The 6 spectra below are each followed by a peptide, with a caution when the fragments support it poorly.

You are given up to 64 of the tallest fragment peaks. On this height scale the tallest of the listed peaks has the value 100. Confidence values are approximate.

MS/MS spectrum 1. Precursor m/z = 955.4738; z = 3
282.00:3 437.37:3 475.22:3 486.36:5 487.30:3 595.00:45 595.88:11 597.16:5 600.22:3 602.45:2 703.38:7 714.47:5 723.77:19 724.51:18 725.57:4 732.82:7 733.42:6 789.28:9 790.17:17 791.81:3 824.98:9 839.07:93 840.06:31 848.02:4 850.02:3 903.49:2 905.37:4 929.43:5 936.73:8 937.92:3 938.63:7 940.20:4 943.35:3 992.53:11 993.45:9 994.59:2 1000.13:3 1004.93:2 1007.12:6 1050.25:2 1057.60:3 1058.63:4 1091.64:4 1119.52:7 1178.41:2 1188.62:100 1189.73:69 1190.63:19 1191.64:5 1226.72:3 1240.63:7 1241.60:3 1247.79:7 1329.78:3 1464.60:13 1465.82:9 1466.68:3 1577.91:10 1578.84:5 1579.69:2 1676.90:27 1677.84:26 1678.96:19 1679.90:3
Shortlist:
1. (carb)-EVGIEFMDLYSHLVPVYDVEPLEK - doubtful
Marked peaks:
| m/z | ion |
|---|---|
| 486.36 | y4 |
| 714.47 | y6 |
| 992.53 | y8 |
| 1091.64 | y9 |
| 1188.62 | y10 |
| 595.00 | y10(2+) |
| 1240.63 | b10 |
| 1464.60 | b12 |
| 732.82 | b12(2+) |
| 1577.91 | b13 |
| 789.28 | b13(2+) |
| 1676.90 | b14 |
| 839.07 | b14(2+) |
| 936.73 | b16(2+) |
| 723.77 | b12-H2O(2+) |
| 1189.73 | y10+i |
| 1241.60 | b10+i |
| 1578.84 | b13+i |
| 1677.84 | b14+i |

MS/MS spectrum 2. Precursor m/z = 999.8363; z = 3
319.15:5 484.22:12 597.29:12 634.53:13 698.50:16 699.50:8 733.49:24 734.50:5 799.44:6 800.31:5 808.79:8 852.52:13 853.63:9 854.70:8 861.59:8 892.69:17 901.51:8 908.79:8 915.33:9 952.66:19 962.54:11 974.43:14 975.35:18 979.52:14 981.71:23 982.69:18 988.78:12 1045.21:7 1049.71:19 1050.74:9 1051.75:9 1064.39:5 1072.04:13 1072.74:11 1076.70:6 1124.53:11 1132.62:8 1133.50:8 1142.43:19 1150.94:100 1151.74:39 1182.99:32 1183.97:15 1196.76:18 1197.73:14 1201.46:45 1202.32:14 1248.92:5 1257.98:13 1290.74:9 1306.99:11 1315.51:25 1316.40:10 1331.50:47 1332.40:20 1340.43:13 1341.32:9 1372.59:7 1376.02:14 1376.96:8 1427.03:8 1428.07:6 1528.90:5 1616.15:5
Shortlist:
1. (carb)-VILDLTPNYRGENSWFSTQVDTVATK - fairly confident
Intensity explained: 62% | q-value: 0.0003 | Source protein: Amino acid transporter heavy chain SLC3A2 (SLC3A2, P08195) | Protein's organism: Homo sapiens
Marked peaks:
| m/z | ion |
|---|---|
| 319.15 | y3 |
| 634.53 | y6 |
| 733.49 | y7 |
| 861.59 | y8 |
| 962.54 | y9 |
| 1049.71 | y10 |
| 1196.76 | y11 |
| 1045.21 | y18(2+) |
| 1150.94 | y20(2+) |
| 1201.46 | y21(2+) |
| 1257.98 | y22(2+) |
| 1315.51 | y23(2+) |
| 952.66 | y25(3+) |
| 484.22 | b4 |
| 597.29 | b5 |
| 698.50 | b6 |
| 1072.74 | b9 |
| 1528.90 | b13 |
| 1616.15 | b14 |
| 808.79 | b14(2+) |
| 901.51 | b15(2+) |
| 975.35 | b16(2+) |
| 1133.50 | b19(2+) |
| 1182.99 | b20(2+) |
| 1290.74 | b22(2+) |
| 1340.43 | b23(2+) |
| 1376.02 | b24(2+) |
| 1248.92 | y22-H2O(2+) |
| 799.44 | b14-H2O(2+) |
| 1331.50 | b23-H2O(2+) |
| 892.69 | b15-H2O(2+) or b8-NH3 |
| 699.50 | b6+i |
| 734.50 | y7+i |
| 1050.74 | y10+i |
| 1197.73 | y11+i |

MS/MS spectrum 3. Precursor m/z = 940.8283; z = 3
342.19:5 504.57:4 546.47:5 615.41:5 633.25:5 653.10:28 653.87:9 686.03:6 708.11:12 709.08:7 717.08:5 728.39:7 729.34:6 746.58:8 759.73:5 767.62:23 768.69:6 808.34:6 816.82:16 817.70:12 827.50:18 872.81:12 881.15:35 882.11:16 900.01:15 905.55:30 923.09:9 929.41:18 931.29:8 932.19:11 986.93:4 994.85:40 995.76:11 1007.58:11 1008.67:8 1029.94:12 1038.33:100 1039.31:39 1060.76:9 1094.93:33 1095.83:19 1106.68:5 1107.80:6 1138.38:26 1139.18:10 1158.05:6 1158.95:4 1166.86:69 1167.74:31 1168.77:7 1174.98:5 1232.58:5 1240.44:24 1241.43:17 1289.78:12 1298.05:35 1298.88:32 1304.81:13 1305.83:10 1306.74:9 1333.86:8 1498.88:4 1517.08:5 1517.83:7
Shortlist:
1. LLDFGSLSNLQVTQPTVGM(cam)NFKTPR - tentative
2. LLDFGSLSNLQVTQPTVGMNFK(cam)TPR - doubtful
These differ only in where the modification sits.
Marked peaks under the best match:
| m/z | ion |
|---|---|
| 1007.58 | y8 |
| 1106.68 | y9 |
| 1304.81 | y11 |
| 653.10 | y11(2+) |
| 717.08 | y12(2+) |
| 767.62 | y13(2+) |
| 816.82 | y14(2+) |
| 881.15 | y15(2+) |
| 994.85 | y17(2+) |
| 1038.33 | y18(2+) |
| 1094.93 | y19(2+) |
| 1138.38 | y20(2+) |
| 1166.86 | y21(2+) |
| 1240.44 | y22(2+) |
| 827.50 | y22(3+) |
| 1298.05 | y23(2+) |
| 342.19 | b3 |
| 546.47 | b5 |
| 633.25 | b6 |
| 746.58 | b7 |
| 1060.76 | b10 |
| 1029.94 | b19(2+) |
| 708.11 | y12-H2O(2+) |
| 615.41 | b6-H2O |
| 728.39 | b7-H2O |
| 929.41 | b9-H2O |
| 686.03 | b13-H2O(2+) |
| 1498.88 | b14-H2O |
| 1008.67 | y8+i |
| 1305.83 | y11+i |

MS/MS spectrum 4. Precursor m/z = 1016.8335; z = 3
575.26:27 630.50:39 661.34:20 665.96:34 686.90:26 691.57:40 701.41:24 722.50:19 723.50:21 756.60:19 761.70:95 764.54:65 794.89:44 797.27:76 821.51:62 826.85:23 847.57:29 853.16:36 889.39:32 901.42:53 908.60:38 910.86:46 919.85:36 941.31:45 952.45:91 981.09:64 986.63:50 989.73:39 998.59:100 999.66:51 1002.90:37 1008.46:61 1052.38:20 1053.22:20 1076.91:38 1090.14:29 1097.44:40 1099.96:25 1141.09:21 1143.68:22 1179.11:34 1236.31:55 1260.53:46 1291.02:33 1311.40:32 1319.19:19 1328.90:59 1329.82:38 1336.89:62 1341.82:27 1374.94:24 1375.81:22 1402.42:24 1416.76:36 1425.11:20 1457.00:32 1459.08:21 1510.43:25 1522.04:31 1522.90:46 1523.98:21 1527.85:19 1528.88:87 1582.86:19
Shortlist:
1. (cam)-LMEPYYFVEVQAPADC(cam)VSAVYTVLAR - doubtful
Marked peaks:
| m/z | ion |
|---|---|
| 722.50 | y6 |
| 821.51 | y7 |
| 1425.11 | y13 |
| 1522.04 | y14 |
| 761.70 | y14(2+) |
| 797.27 | y15(2+) |
| 910.86 | y17(2+) |
| 691.57 | b5 |
| 1328.90 | b10 |
| 1457.00 | b11 |
| 1527.85 | b12 |
| 1402.42 | b24(2+) |
| 1329.82 | b10+i |

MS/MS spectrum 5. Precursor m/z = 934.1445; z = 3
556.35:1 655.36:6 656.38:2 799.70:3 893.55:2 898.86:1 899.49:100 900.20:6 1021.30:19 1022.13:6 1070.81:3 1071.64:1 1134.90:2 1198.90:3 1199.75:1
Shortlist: unidentified

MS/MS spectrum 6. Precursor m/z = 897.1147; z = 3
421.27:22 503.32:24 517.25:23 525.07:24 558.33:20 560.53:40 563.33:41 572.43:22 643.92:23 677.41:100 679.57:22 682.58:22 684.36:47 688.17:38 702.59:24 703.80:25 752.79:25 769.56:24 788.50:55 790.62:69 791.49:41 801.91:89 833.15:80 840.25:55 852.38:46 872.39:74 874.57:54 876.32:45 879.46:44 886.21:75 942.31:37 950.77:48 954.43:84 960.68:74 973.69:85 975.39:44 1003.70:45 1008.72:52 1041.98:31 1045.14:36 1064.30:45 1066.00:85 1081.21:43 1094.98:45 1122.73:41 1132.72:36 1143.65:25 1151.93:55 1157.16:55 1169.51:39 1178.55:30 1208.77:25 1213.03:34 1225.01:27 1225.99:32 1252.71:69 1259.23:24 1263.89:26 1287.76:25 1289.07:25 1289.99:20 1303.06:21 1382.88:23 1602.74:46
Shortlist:
1. (cam)-IATLDMSSDQIAANLQAVINEVC(cam)R - tentative
Marked peaks:
| m/z | ion |
|---|---|
| 563.33 | y4 |
| 677.41 | y5 |
| 790.62 | y6 |
| 960.68 | y8 |
| 1225.01 | y22(2+) |
| 702.59 | b6 |
| 688.17 | b13(2+) |
| 950.77 | b18(2+) |
| 1064.30 | b20(2+) |
| 1178.55 | b22(2+) |
| 791.49 | y6+i |

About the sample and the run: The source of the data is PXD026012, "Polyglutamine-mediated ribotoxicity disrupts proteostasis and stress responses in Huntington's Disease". Species listed for the study: Homo sapiens and Mus musculus. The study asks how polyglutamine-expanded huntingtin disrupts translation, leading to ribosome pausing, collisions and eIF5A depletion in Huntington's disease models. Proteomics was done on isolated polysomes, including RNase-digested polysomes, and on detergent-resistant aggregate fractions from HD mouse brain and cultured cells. Peptides were produced with trypsin as the protease. Fragment tolerance: 0.5 m/z.